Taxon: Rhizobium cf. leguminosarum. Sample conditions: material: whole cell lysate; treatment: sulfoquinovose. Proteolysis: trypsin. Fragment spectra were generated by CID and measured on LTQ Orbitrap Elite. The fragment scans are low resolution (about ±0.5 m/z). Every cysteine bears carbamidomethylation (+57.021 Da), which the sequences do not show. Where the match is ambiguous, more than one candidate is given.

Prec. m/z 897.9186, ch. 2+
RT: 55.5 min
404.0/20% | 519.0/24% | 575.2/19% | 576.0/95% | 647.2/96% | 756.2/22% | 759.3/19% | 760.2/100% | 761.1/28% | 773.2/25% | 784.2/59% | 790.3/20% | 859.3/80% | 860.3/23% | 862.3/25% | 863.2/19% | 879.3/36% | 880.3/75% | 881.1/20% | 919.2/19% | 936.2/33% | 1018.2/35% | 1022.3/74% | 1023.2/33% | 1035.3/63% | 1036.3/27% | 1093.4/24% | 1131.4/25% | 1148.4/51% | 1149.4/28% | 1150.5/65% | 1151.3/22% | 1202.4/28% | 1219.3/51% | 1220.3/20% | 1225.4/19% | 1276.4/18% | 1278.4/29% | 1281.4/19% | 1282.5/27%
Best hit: NLCEQGAYVLAGN[Deamidated]ADAK (prob. 95%)
Calculated mass: 1793.8254 Da
Explained intensity: 80%
Backbone bonds with an ion: 11 of 16
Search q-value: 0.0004
Neutral mass: 1793.823 Da
Fragment assignments: {"y4": 404.0, "y5": 519.0, "y6": 576.0, "y7": 647.2, "y8": 760.2, "y9": 859.3, "y10": 1022.3, "y11": 1093.4, "y12": 1150.5, "y13": 1278.4, "y15++": 784.2, "b7": 773.2, "b8": 936.2, "b9": 1035.3, "b10": 1148.4, "b11": 1219.3, "b12": 1276.4, "b7-NH3": 756.2, "b8-NH3": 919.2, "b9-NH3": 1018.2, "b10-NH3": 1131.4, "b11-NH3": 1202.4, "y8 13C": 761.1, "y9 13C": 860.3, "y10 13C": 1023.2, "b9 13C": 1036.3, "b10 13C": 1149.4, "y12 13C": 1151.3, "b11 13C": 1220.3}